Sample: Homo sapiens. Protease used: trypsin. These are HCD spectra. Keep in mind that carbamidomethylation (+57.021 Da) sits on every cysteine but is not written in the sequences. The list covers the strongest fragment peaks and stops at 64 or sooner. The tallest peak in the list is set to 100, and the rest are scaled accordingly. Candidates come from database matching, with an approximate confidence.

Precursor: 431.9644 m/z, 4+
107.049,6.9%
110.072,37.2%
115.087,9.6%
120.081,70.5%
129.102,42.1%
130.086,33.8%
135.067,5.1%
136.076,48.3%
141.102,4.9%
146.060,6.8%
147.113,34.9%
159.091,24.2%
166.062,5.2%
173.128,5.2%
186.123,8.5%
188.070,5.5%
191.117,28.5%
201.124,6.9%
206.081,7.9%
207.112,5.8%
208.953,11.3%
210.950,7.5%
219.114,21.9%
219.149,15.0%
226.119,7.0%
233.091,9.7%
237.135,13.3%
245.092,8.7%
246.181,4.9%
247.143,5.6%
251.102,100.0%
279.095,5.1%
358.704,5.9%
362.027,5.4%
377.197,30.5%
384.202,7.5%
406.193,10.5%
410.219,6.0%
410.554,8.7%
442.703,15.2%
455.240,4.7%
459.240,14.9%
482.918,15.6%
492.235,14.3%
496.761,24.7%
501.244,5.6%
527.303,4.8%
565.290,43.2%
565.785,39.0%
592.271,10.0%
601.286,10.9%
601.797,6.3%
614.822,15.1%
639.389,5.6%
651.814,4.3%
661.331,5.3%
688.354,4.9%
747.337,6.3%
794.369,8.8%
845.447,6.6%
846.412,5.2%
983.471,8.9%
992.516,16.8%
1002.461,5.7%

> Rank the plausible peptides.
DYAFVHFEDRGAAVK
P(correct): 99%
Could also be: nothing close

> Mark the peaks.
110.07 (imm(H)) | 120.08 (imm(F)) | 129.10 (y1-H2O) | 130.09 (y1-NH3) | 136.08 (imm(Y)) | 147.11 (y1) | 191.12 (AF-CO internal) | 219.11 (AF internal) | 219.15 (FV-CO internal) | 237.14 (VH internal) | 246.18 (y2) | 247.14 (FV internal) | 251.10 (a2) | 279.10 (b2) | 358.70 (y7²⁺) | 377.20 (y10³⁺) | 384.20 (FVH internal) | 410.22 (y11³⁺) | 410.55 (y11³⁺ 13C) | 455.24 (AFVH internal) | 459.24 (y12³⁺) | 482.92 (y13³⁺) | 496.76 (y9²⁺) | 565.29 (y10²⁺) | 614.82 (y11²⁺) | 688.35 (y12²⁺) | 845.45 (y8) | 992.52 (y9)

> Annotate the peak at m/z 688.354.
The signal at m/z 688.354 corresponds to y12²⁺, namely the last 12 residues (FVHFEDRGAAVK), charge 2+.